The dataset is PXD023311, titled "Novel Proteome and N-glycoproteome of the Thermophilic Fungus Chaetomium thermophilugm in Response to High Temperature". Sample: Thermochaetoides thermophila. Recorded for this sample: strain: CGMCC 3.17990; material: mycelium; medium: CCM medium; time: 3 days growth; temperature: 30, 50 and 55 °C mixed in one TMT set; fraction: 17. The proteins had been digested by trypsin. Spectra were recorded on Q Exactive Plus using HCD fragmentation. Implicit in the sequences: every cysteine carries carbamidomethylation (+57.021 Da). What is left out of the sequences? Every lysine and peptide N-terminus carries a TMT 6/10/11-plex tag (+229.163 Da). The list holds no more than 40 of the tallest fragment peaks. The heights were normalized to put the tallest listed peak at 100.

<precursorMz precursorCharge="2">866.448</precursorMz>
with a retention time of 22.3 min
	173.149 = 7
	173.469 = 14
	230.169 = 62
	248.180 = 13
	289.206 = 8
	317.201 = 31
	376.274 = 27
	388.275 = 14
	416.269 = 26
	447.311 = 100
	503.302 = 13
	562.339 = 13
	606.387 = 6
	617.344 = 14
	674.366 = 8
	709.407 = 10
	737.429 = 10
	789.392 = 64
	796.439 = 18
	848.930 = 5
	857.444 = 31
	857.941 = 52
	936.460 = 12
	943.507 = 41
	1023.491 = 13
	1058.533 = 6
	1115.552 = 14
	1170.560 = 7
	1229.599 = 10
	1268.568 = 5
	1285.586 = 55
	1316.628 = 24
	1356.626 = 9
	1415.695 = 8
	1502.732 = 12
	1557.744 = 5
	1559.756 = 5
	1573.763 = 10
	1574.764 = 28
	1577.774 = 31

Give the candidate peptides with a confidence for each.
SVSNGDFSFDAK
Estimated probability: 0.99

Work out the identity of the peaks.
230.169 is whole tag; 289.206 is a1; 317.201 is b1; 376.274 is y1; 388.275 is a2; 416.269 is b2; 447.311 is y2; 503.302 is b3; 562.339 is y3; 617.344 is b4; 674.366 is b5; 709.407 is y4; 789.392 is b6; 796.439 is y5; 857.444 is precursor-H2O 2+; 857.941 is precursor-NH3 2+; 936.460 is b7; 943.507 is y6; 1023.491 is b8; 1058.533 is y7; 1115.552 is y8; 1170.560 is b9; 1229.599 is y9; 1268.568 is b10-NH3; 1285.586 is b10; 1316.628 is y10; 1356.626 is b11; 1415.695 is y11